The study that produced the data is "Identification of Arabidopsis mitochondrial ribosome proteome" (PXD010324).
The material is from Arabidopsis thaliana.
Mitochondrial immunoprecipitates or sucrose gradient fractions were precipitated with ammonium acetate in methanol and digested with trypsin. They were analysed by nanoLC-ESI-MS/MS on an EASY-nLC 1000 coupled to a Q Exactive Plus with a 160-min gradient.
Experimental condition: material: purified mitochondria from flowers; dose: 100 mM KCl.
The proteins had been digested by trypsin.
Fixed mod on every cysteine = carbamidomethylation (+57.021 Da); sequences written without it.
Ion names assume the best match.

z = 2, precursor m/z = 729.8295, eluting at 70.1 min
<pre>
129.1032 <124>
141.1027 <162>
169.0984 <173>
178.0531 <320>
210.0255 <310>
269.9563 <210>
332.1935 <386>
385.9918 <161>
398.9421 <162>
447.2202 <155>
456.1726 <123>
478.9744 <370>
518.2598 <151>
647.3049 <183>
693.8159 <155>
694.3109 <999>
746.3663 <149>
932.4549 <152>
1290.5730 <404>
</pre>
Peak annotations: 694.31 is y13++, 1290.57 is y12, 332.19 is y3, 647.30 is y6, 169.10 is b2, 141.10 is a2, 447.22 is y4, 932.45 is y8, 518.26 is y5, 746.37 is y7, 129.10 is y1-H2O, 456.17 is b5
Top hit: APN(+0.98)GDAWVEAN(+0.98)GQK
Reliability: 95%
Also possible: none in contention
Modified residues: deamidation on N3 and deamidation on N11; Mass error: +1.5 ppm; Measured neutral mass: 1457.644 Da